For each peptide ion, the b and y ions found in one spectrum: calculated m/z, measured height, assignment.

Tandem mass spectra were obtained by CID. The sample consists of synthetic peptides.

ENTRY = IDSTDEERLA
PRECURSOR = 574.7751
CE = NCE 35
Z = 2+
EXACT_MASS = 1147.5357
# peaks
(203.139 40) "y2"
(229.118 190) "b2"
(316.150 60) "b3"
(359.240 110) "y3"
(417.198 40) "b4"
(460.720 110) "y8²⁺"
(473.709 210) "b8²⁺"
(488.283 200) "y4"
(518.233 220) "y9²⁺"
(530.251 999) "b9²⁺"
(532.225 100) "b5"
(617.325 180) "y5"
(661.268 50) "b6"
(732.352 310) "y6"
(790.310 30) "b7"
(833.400 150) "y7"
(920.432 509) "y8"
(946.411 170) "b8"
(1035.459 110) "y9"
$$$$

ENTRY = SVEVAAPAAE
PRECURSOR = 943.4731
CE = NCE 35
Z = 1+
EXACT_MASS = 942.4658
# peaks
(387.187 999) "y4"
(458.225 230) "y5"
(486.256 40) "b5"
(529.262 140) "y6"
(557.293 330) "b6"
(628.330 110) "y7"
(654.346 100) "b7"
(725.383 300) "b8"
(757.373 130) "y8"
(796.420 919) "b9"
$$$$

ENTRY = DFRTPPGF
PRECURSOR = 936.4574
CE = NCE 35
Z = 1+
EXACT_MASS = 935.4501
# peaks
(417.213 70) "y4"
(419.204 30) "b3"
(518.261 10) "y5"
(520.251 40) "b4"
(674.362 30) "y6"
(771.378 30) "b7"
(821.430 999) "y7"
$$$$

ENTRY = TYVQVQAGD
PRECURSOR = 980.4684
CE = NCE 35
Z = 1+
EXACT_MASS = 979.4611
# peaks
(364.187 20) "b3"
(390.162 70) "y4"
(489.230 160) "y5"
(492.245 110) "b4"
(591.314 430) "b5"
(617.289 220) "y6"
(716.357 220) "y7"
(719.372 519) "b6"
(790.409 999) "b7"
(847.431 470) "b8"
$$$$

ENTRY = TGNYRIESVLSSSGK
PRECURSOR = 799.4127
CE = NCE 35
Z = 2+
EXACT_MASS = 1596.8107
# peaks
(273.119 40) "b3"
(291.166 120) "y3"
(378.198 190) "y4"
(382.711 30) "y8²⁺"
(417.709 30) "b7²⁺"
(436.183 30) "b4"
(447.232 70) "y9²⁺"
(461.225 10) "b8²⁺"
(465.230 470) "y5"
(510.759 40) "b9²⁺"
(567.301 40) "b10²⁺"
(578.314 410) "y6"
(581.825 70) "y11²⁺"
(592.284 170) "b5"
(610.817 60) "b11²⁺"
(654.333 50) "b12²⁺"
(663.357 90) "y12²⁺"
(677.383 240) "y7"
(697.849 40) "b13²⁺"
(705.368 170) "b6"
(720.378 140) "y13²⁺"
(726.360 190) "b14²⁺"
(748.889 150) "y14²⁺"
(764.415 440) "y8"
(834.410 470) "b7"
(893.457 160) "y9"
(921.442 170) "b8"
(1006.542 190) "y10"
(1020.511 639) "b9"
(1133.595 999) "b10"
(1162.643 50) "y11"
(1220.627 390) "b11"
(1307.659 250) "b12"
(1325.706 40) "y12"
(1394.691 210) "b13"
(1439.749 10) "y13"
(1451.713 240) "b14"
$$$$

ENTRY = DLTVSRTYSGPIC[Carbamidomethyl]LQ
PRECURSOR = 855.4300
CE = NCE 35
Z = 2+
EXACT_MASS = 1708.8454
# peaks
(260.160 70) "y2"
(330.166 30) "b3"
(420.191 370) "y3"
(429.234 20) "b4"
(630.328 380) "y5"
(641.316 20) "y11²⁺"
(645.838 50) "b12²⁺"
(672.367 180) "b6"
(687.349 819) "y6"
(690.851 80) "y12²⁺"
(725.853 190) "b13²⁺"
(741.375 120) "y13²⁺"
(773.415 410) "b7"
(774.381 859) "y7"
(782.395 519) "b14²⁺"
(797.917 40) "y14²⁺"
(936.479 909) "b8"
(937.445 370) "y8"
(1023.511 969) "b9"
(1038.492 160) "y9"
(1080.532 410) "b10"
(1177.585 10) "b11"
(1194.594 70) "y10"
(1281.626 220) "y11"
(1290.669 999) "b12"
(1380.694 30) "y12"
(1450.699 280) "b13"
(1563.784 200) "b14"
$$$$

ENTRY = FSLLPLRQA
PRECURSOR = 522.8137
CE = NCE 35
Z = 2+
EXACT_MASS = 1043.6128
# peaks
(235.108 20) "b2"
(292.679 20) "y5²⁺"
(348.192 160) "b3"
(349.221 30) "y6²⁺"
(374.215 30) "y3"
(405.763 20) "y7²⁺"
(461.276 420) "b4"
(478.290 70) "b8²⁺"
(487.299 30) "y4"
(584.352 999) "y5"
(671.413 20) "b6"
(697.436 110) "y6"
(810.520 60) "y7"
(827.514 20) "b7"
$$$$